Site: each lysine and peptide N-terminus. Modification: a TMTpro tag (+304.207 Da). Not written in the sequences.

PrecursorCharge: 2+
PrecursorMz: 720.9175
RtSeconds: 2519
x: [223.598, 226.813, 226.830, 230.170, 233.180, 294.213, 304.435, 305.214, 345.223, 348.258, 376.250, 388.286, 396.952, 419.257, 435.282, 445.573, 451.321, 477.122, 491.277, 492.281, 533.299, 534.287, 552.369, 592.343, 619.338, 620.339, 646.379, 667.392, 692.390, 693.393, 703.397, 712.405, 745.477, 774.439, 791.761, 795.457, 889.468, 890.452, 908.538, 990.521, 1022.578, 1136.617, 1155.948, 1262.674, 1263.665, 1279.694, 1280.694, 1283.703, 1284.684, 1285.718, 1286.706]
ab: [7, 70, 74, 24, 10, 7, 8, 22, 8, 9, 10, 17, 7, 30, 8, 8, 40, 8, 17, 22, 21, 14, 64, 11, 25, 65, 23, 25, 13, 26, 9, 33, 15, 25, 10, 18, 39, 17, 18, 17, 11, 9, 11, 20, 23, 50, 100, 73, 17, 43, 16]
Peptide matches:
#1 NNLQDTK: 99%
Molecular formula: C49[13C]14H107N13[15N]4O20; Calculated mass: 1439.8229 Da; Mass error: -1.7 ppm; Explained intensity: 30%; Bonds covered: 6 of 6; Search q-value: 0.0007; Protein match: DM2 domain-containing protein (Bd1337, Q6MNC2); Protein positions: 99-105; Observed mass: 1439.820 Da; Residues the ladder does not order: none
Interpreted peaks: 552.37 y2, 451.32 y1, 889.47 b5, 712.41 parent-NH3(2+), 419.26 b1, 667.39 y3, 774.44 b4, 646.38 b3, 305.21 tag ion, 533.30 b2, 908.54 y5, 795.46 y4, 990.52 b6, 1022.58 y6

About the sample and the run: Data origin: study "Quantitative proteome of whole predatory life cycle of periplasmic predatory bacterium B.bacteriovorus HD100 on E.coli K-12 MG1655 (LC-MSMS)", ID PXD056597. The sample was taken from Bdellovibrio bacteriovorus HD100. Conditions of this sample: strain: HD100 and K-12 MG1655; material: cell pellet; genotype: wild type; medium: Ca/HEPES buffer. Proteins were proteolysed with trypsin. Spectrometer: Orbitrap Fusion Lumos.